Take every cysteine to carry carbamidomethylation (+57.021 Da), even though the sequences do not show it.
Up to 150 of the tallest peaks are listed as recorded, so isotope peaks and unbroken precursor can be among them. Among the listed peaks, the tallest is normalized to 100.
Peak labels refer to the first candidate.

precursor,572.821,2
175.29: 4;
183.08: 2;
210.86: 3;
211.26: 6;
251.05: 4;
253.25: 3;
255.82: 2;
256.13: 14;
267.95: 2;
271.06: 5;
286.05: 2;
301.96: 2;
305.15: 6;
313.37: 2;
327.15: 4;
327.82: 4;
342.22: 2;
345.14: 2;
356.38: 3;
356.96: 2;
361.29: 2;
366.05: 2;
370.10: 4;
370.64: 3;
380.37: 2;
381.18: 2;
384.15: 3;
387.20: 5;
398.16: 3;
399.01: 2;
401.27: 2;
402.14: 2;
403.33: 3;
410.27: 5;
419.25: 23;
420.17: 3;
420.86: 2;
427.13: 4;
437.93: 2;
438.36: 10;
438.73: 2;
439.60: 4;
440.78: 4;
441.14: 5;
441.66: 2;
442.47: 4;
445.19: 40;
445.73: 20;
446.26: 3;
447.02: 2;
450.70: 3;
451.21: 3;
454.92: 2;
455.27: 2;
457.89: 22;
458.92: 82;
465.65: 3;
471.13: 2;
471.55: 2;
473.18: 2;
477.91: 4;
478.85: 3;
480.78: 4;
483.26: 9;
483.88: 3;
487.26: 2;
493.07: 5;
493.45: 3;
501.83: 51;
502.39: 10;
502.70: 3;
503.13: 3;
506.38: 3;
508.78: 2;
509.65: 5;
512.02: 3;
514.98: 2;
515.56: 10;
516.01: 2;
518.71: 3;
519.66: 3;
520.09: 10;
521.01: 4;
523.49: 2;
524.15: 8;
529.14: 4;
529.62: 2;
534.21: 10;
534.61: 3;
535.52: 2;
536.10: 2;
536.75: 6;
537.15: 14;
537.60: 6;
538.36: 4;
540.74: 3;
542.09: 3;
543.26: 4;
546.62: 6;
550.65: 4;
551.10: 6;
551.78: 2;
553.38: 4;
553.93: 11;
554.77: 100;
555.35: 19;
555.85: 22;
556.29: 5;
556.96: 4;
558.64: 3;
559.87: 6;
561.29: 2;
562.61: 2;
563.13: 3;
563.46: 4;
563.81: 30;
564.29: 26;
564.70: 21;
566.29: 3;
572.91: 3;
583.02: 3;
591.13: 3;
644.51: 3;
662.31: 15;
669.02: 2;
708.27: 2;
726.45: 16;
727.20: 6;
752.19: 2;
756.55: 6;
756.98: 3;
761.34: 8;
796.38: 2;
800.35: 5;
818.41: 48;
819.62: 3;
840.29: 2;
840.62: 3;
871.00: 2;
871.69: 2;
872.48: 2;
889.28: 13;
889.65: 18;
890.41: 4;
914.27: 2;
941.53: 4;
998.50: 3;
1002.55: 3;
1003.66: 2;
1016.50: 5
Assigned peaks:
y3+ +TGK 305.15
y4+ +N 419.25
y5+ +D 534.21
y6+ +K 662.31
y7+ +V 761.34
y8+ +G 818.41
y9+ +A 889.65
y9++ 445.19
y10+ +I 1002.55
y10++ 501.83
b3+ +AAI 256.13
b4+ +A 327.15
b5+ +G 384.15
b6+ +V 483.26
b8+ +KD 726.45
b10+ +NT 941.53
b11+ +G 998.50
y4-NH3+ 402.14
y8-H2O+ 800.35
precursor-H2O++ 563.81
y4+ isotope 420.17
y10+ isotope 1003.66
Suggested sequence: AAIAGVKDNTGK
Chance of being right: 99%
Monoisotopic mass: 1143.6248 Da | Share of listed intensity explained: 30% | Backbone bonds with an ion: 10 of 11 | Precursor neutral mass: 1143.627 Da

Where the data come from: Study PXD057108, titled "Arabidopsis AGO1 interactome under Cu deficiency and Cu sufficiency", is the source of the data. In terms of species, the sample is from Arabidopsis thaliana. Seedlings grown 12 days on Cu-sufficient or Cu-deficient plates; TST-AGO1 complexes purified on Strep-Tactin XT; short SDS-PAGE, in-gel trypsin digestion, C18 desalting; nanoLC C18 60 min gradient, Orbitrap Fusion positive DDA Top50 with CID ion-trap MS/MS. The sample: strain: Col-0; material: seedlings; time: 12 days growth; extract: Strep-Tactin affinity purification of TST-AGO1 complexes. Digest: trypsin. These are CID spectra acquired on Orbitrap Fusion. Fragment m/z values are accurate only to about 0.5.